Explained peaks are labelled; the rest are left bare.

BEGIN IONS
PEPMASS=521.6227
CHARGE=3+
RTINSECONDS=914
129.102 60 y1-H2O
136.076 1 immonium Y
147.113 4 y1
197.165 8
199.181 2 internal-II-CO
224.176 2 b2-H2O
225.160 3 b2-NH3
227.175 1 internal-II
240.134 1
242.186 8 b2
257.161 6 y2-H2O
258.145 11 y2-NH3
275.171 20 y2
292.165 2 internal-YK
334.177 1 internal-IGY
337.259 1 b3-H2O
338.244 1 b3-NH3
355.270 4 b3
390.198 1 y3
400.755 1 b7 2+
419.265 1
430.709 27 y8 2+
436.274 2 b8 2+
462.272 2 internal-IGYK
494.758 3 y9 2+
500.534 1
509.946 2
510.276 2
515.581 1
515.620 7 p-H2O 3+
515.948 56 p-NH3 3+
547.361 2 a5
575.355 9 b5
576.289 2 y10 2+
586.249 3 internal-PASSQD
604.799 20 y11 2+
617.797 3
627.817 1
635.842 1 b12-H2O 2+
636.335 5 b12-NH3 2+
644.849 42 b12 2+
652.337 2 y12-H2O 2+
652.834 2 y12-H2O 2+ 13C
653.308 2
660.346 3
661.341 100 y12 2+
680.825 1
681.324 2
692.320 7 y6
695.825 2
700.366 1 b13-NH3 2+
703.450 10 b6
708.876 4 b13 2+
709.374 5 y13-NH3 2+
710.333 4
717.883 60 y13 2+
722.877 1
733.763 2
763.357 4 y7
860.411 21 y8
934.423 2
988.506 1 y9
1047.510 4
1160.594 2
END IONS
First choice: KIIGYKPASSQDQK (99%)
Modifications: none
Formula: C69H115N19O22
Matched intensity: 92%

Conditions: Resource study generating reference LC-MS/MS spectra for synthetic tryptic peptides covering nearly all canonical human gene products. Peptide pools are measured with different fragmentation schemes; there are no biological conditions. Sample conditions: run type: standard. Tandem mass spectra were obtained by HCD. These are synthetic peptides, not a digest.